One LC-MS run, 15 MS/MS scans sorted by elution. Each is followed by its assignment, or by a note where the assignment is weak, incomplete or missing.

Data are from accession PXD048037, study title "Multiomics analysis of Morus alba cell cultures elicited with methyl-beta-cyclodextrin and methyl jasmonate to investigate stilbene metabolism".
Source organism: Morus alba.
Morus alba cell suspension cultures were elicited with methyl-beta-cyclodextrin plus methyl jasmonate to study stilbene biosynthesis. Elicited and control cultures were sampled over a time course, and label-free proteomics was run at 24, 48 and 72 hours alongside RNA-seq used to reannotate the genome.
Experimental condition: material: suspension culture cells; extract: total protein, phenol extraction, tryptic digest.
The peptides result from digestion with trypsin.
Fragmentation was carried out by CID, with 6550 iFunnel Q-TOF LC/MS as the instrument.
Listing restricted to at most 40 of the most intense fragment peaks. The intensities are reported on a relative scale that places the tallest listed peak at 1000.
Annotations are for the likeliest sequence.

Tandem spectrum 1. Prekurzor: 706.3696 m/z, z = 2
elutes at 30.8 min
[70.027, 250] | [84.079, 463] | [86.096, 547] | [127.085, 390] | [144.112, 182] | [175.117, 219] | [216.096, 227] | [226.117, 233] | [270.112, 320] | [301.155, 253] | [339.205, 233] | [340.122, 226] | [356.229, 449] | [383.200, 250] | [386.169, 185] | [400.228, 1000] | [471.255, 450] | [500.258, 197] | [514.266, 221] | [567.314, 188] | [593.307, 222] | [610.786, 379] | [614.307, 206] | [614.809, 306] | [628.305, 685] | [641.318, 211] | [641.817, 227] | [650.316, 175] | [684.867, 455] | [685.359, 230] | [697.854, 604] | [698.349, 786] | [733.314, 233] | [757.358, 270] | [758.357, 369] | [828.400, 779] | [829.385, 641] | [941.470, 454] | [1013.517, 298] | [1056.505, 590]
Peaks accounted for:
400.228 y(4)
698.349 prec-NH3^2+i
828.400 y(8)
628.305 y(6)
697.854 prec-NH3^2
1056.505 y(10)
86.096 immonium L/I
941.470 y(9)
471.255 b(4)
356.229 b(3)
614.809 y(11)^2+i
757.358 y(7)
383.200 y(4)-NH3
339.205 b(3)-NH3
226.117 int PGA
641.817 y(12)-NH3^2+i
514.266 y(5)
175.117 y(1)
641.318 y(12)-NH3^2
614.307 y(11)^2
567.314 b(5)-NH3
Candidate sequences: {"IAK(carb)DLAENNPGAR": "85%"}
Observed mass: 1410.725 Da | Order not fixed by the main ion series: I1-A2, P10-A12

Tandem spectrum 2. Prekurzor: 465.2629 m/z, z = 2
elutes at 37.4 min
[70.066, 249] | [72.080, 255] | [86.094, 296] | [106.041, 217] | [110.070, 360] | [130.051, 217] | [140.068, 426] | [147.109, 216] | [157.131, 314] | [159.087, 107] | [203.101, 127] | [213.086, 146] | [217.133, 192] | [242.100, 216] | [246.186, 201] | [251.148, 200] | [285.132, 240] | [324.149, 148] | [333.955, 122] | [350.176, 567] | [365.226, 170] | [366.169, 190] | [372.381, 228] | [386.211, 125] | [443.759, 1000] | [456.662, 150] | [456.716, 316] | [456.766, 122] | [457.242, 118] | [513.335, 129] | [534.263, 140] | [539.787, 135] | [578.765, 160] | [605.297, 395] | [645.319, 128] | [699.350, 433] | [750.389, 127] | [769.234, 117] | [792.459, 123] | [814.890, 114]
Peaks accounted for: nothing assigned
Candidate sequences: unidentified
Observed mass: 928.511 Da

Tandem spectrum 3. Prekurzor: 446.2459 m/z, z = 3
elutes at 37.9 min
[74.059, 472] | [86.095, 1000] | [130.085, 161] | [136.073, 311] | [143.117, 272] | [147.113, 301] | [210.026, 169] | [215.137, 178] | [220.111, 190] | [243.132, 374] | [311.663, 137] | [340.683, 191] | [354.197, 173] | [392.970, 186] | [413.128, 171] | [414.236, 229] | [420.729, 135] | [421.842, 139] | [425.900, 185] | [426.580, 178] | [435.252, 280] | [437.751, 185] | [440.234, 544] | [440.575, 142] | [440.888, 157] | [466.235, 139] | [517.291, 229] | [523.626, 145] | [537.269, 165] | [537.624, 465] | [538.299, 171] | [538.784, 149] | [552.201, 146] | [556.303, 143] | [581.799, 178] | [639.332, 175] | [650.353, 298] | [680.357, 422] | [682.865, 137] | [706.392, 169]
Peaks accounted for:
86.095 immonium L/I
440.234 prec-H2O^3
74.059 y(1)^2
680.357 y(5)
243.132 b(2)
136.073 immonium Y
147.113 y(1)
517.291 y(4)
414.236 b(3)
340.683 y(5)^2
215.137 a(2)
639.332 b(6)-H2O
538.299 b(5)-H2O
130.085 y(1)-NH3
538.784 y(9)-H2O^2
556.303 b(5)
466.235 b(8)-H2O^2
Candidate sequences: {"LEK(carb)AATYEQIK": "85%"}
Protein match: Glyceraldehyde-3-phosphate dehydrogenase (L484_006912, W9SF99) | Observed mass: 1335.716 Da | Order not fixed by the main ion series: L1-E2, E8-I10

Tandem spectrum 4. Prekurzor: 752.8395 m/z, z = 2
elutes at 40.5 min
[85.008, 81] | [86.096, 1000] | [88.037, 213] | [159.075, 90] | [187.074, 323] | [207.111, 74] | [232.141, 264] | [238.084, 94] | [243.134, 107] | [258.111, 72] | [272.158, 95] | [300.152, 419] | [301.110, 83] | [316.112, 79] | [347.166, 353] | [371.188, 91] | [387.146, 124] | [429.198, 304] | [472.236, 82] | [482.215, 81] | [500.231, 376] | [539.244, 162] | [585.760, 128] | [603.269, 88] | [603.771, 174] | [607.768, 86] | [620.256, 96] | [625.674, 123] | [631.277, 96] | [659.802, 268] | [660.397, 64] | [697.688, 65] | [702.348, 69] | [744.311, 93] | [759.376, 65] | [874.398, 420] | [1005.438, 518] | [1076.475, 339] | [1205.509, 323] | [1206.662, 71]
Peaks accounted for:
86.096 immonium L/I
1005.438 y(9)
874.398 y(8)
300.152 b(3)
500.231 b(5)
347.166 y(3)
1076.475 y(10)
1205.509 y(11)
187.074 b(2)
429.198 b(4)
659.802 y(12)^2
232.141 y(2)
243.134 int IE
631.277 b(6)
272.158 a(3)
744.311 prec-NH3^2
371.188 y(7)-H2O^2
159.075 a(2)
603.269 y(11)^2
472.236 a(5)
702.348 y(6)
759.376 y(7)
Candidate sequences: {"DAIEAMN(deam)GQNLDGR": "99%"}
Protein match: Glycine-rich RNA-binding protein 7 (L484_018550, W9QGZ6) | Observed mass: 1503.664 Da | Order not fixed by the main ion series: D1-A2, Q9-L11, G13-R14

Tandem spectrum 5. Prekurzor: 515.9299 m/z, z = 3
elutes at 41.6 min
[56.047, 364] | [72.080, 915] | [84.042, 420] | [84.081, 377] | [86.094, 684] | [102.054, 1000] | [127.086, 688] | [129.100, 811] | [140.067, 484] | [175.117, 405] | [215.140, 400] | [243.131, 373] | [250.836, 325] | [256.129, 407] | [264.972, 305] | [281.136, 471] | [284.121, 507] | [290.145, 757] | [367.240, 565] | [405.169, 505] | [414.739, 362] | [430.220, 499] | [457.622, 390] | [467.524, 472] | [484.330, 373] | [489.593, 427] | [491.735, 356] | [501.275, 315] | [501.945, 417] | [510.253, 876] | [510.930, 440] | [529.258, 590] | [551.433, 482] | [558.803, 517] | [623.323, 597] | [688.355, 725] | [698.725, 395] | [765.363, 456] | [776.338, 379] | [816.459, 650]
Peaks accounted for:
102.054 immonium E
72.080 immonium V
510.253 prec-NH3^3
290.145 y(2)
86.094 immonium L/I
623.323 y(10)^2
529.258 b(4)
558.803 y(9)^2
284.121 b(2)-NH3
405.169 y(3)
256.129 b(4)-H2O^2
175.117 y(1)
776.338 y(6)
84.081 immonium K-NH3
Candidate sequences: {"K(carb)EEVKIEIEDDR": "65%", "KEEVK(carb)IEIEDDR": "15%"}
Localization is not certain.
Observed mass: 1544.768 Da

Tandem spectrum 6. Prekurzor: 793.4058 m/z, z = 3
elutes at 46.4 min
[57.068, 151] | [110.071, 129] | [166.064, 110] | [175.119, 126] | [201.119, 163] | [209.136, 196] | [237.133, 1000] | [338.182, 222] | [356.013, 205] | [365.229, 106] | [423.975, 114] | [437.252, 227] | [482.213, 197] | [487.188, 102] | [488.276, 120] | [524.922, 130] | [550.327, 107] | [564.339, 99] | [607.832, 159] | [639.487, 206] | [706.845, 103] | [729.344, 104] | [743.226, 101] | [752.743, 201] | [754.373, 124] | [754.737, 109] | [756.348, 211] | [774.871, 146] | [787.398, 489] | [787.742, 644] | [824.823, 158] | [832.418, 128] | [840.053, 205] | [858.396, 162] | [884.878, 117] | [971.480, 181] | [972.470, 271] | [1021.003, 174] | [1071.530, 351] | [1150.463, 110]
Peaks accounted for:
237.133 b(2)
787.742 prec-NH3^3
787.398 prec-H2O^3
1071.530 y(19)^2
437.252 b(4)
338.182 b(3)
209.136 a(2)
971.480 y(17)^2
1021.003 y(18)^2
858.396 y(15)^2
110.071 immonium H
832.418 y(7)
175.119 y(1)
488.276 y(4)
550.327 b(5)
Candidate sequences: {"VHTVLISTQHDESVSNE(me)EIAR": "30%"}
Observed mass: 2377.196 Da

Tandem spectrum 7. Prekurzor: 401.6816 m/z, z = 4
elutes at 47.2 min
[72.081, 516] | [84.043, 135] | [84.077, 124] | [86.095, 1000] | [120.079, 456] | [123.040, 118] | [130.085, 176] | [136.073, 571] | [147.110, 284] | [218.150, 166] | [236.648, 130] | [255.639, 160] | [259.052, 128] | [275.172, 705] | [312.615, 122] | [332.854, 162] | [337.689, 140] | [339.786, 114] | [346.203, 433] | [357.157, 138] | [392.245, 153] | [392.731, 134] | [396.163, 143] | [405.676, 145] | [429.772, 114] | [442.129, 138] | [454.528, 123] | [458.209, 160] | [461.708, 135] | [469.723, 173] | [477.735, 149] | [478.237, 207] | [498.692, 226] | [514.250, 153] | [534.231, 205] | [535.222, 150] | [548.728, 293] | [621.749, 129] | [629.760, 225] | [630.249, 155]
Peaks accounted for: nothing assigned
Candidate sequences: none found
Observed mass: 1602.697 Da

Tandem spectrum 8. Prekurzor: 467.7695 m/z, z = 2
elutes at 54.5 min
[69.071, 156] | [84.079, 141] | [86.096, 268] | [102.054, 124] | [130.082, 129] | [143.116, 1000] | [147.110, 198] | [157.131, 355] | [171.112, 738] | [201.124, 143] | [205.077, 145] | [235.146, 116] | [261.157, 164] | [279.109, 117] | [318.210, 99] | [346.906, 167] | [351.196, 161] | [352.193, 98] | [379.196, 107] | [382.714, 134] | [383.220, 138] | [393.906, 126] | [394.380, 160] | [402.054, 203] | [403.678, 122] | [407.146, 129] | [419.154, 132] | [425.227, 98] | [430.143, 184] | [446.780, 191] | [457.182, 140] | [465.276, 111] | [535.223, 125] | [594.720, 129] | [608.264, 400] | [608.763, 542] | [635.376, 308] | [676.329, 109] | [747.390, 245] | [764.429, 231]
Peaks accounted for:
143.116 a(2)
171.112 b(2)
635.376 y(5)
86.096 immonium L/I
747.390 y(6)-NH3
764.429 y(6)
147.110 y(1)
84.079 immonium K-NH3
382.714 y(6)^2
102.054 immonium E
465.276 y(3)
318.210 y(2)
Candidate sequences: {"GIEGLFK(carb)K": "85%"}
Protein match: Dihydrolipoyl dehydrogenase (L484_026150, W9R882) | Observed mass: 933.524 Da | Order not fixed by the main ion series: G1-I2, G4-L5

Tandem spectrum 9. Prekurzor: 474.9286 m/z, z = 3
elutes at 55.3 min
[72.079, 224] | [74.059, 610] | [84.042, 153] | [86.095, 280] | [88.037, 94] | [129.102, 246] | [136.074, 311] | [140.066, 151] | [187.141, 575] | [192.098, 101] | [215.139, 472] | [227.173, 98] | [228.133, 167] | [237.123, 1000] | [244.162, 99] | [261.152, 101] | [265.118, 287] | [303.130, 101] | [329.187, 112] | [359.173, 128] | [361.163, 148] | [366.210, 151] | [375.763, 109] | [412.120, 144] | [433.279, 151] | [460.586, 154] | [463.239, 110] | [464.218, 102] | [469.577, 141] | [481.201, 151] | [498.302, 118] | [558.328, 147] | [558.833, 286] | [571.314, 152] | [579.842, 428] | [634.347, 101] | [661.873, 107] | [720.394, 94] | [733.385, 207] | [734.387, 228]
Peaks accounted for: nothing assigned
Candidate sequences: unknown
Observed mass: 1421.764 Da

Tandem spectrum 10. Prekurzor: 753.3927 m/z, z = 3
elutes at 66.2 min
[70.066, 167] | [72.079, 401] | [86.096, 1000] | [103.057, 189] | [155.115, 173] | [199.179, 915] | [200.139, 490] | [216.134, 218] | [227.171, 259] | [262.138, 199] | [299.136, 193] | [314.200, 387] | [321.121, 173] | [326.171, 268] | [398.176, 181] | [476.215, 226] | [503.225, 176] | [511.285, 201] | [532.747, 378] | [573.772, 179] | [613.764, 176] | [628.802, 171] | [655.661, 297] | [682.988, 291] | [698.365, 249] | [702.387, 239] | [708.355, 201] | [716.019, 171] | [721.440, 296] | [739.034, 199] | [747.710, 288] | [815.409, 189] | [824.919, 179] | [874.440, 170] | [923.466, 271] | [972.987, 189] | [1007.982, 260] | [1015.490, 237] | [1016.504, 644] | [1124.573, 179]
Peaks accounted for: nothing assigned
Candidate sequences: no confident match
Observed mass: 2257.156 Da

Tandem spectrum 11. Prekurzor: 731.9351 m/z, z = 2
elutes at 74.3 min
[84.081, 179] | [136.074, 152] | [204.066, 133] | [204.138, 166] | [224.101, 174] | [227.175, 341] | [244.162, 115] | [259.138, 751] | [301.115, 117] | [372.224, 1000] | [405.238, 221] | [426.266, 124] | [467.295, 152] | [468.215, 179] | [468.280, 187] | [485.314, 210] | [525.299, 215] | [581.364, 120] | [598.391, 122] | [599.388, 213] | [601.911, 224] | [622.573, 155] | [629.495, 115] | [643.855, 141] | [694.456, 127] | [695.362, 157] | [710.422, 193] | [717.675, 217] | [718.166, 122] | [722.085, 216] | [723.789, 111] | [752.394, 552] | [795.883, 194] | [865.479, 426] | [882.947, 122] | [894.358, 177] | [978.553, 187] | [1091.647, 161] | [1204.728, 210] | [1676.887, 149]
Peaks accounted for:
372.224 b(3)
259.138 b(2)
752.394 y(8)
865.479 y(9)
227.175 int IL
485.314 b(4)
1204.728 y(12)
468.280 b(4)-NH3
978.553 y(10)
84.081 immonium K-NH3
204.138 y(2)
1091.647 y(11)
695.362 y(7)
136.074 immonium Y
467.295 b(4)-H2O
694.456 b(6)-NH3
598.391 b(5)
581.364 b(5)-NH3
Candidate sequences: {"SK(carb)ILIIGGTGYIGK": "90%"}
Observed mass: 1461.856 Da | Order not fixed by the main ion series: S1-K2, G8-I12, G13-K14

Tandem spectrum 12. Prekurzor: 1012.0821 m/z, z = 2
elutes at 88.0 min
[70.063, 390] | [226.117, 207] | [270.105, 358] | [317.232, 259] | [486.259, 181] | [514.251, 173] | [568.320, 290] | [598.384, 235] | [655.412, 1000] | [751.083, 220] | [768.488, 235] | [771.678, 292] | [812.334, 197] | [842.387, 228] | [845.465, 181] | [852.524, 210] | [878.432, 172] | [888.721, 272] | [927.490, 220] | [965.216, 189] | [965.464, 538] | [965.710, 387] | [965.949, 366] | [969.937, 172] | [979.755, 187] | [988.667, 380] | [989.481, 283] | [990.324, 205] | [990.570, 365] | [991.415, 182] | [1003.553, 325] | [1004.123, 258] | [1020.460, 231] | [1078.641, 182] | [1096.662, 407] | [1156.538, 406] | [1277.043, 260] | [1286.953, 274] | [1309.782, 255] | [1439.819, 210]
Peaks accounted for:
655.412 y(7)
1096.662 y(11)
70.063 immonium P
1003.553 prec-NH3^2
568.320 b(6)-NH3
1309.782 y(13)
598.384 y(6)
768.488 y(8)
927.490 b(9)
226.117 b(3)-H2O
1078.641 y(11)-H2O
486.259 b(5)
845.465 b(17)-NH3^2
Candidate sequences: {"GVSK(carb)AVENVNTIIGPALIGK": "40%"}
Observed mass: 2022.150 Da

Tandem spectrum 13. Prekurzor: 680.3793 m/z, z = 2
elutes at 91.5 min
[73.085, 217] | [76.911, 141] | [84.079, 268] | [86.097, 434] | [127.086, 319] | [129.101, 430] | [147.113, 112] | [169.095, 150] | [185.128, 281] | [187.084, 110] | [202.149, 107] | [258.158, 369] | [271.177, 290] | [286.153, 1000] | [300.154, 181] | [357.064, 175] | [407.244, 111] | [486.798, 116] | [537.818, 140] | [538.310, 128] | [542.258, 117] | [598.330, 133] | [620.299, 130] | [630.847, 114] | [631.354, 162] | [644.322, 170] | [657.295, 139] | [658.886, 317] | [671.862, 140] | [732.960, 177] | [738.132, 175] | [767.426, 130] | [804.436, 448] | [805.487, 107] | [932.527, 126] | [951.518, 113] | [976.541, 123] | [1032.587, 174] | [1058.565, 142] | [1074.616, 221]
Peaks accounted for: nothing assigned
Candidate sequences: unassigned
Observed mass: 1358.744 Da

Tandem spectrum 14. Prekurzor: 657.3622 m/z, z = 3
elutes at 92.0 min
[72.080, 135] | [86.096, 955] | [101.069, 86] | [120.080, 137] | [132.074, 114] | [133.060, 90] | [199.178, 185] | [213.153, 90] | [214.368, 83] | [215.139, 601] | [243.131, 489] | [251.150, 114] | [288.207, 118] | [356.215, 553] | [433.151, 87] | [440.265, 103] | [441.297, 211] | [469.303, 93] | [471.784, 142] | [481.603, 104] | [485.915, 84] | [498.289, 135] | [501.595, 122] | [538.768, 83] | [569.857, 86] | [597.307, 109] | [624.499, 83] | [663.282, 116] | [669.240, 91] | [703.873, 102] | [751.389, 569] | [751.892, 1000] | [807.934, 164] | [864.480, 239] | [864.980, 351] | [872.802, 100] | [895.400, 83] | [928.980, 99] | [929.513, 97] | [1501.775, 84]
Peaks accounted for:
751.892 y(12)^2+i
86.096 immonium L/I
215.139 a(2)
751.389 y(12)^2
356.215 b(3)
243.131 b(2)
864.980 y(14)^2+i
864.480 y(14)^2
807.934 y(13)^2
469.303 b(4)
101.069 immonium Q
1501.775 y(12)
Candidate sequences: {"IELIPLDLQDRPAWYK": "60%"}
Observed mass: 1969.065 Da

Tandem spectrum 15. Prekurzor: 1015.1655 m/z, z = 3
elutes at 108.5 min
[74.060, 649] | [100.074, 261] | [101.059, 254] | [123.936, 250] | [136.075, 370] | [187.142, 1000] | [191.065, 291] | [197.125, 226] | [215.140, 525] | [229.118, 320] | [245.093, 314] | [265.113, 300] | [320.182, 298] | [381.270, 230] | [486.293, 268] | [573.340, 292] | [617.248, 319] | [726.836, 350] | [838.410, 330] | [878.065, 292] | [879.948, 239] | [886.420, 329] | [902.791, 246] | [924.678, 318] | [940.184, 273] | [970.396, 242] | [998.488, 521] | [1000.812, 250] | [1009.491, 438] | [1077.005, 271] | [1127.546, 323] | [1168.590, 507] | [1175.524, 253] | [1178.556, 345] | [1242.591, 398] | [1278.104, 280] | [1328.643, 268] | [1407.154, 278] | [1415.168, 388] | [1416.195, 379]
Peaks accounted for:
187.142 a(2)
74.060 a(1)
215.140 b(2)
998.488 y(8)
1168.590 y(10)
1009.491 prec-NH3^3
1415.168 y(25)^2
136.075 immonium Y
1127.546 y(19)^2
229.118 int ID
265.113 int IE(na)
573.340 y(5)
1077.005 y(18)^2
486.293 y(4)
197.125 b(2)-H2O
Candidate sequences: {"TLSSTAQTTIEIDSLYEGIDFYSPITR with a sodium ion in place of a proton (+21.982 Da); the site is not settled": "40%"}
Observed mass: 3042.475 Da